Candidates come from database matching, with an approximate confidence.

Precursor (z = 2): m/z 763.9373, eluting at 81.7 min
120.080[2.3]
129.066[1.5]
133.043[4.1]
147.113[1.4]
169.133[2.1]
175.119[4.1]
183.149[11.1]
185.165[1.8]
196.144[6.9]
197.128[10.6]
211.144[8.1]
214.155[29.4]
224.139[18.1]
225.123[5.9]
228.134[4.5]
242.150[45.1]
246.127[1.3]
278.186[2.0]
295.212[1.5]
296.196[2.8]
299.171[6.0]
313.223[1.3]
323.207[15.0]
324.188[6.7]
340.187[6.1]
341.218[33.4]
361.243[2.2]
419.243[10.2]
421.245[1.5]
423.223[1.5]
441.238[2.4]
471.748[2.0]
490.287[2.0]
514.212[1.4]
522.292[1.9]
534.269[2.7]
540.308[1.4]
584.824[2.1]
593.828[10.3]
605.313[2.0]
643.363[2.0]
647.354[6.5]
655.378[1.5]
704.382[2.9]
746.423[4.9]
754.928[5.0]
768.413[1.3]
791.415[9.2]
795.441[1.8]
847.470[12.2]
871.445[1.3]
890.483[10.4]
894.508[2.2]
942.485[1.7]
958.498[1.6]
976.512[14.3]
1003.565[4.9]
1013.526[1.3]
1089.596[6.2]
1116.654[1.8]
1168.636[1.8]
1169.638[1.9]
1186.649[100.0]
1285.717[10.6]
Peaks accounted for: 175.119 (y1+), 419.243 (y3+), 534.269 (y4+), 647.354 (y5+), 746.423 (y6+), 847.470 (y7+), 976.512 (y8+), 1089.596 (y9+), 1186.649 (y10+), 593.828 (y10++), 1285.717 (y11+), 643.363 (y11++), 242.150 (b2+), 341.218 (b3+), 958.498 (y8-H2O+), 1168.636 (y10-H2O+), 584.824 (y10-H2O++), 224.139 (b2-H2O+), 225.123 (b2-NH3+), 323.207 (b3-H2O+), 324.188 (b3-NH3+), 421.245 (b4-NH3+), 214.155 (a2+), 313.223 (a3+), 754.928 (precursor-H2O++), 169.133 (int(VP-CO)), 183.149 (int(PL-CO)), 197.128 (int(VP)), 211.144 (int(PL)), 340.187 (int(PLE)), 1169.638 (y10-H2O+ M+1)
Best hit: QLVPLETVLDMLR (firm)
PTMs: none | Monoisotopic mass: 1525.8538 Da | Matched intensity: 81% | Cleavages seen: 10 of 12 | Neutral mass: 1525.860 Da | Order not fixed by the main ion series: Q1-L2, M11-L12

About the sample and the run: The sample was obtained from Homo sapiens. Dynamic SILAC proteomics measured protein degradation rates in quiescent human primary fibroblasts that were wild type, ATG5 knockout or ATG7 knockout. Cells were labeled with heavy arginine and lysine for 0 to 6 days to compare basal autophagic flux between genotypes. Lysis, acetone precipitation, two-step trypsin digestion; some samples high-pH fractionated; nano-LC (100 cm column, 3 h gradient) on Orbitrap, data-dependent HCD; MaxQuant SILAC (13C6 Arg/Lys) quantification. Fragmentation used: HCD.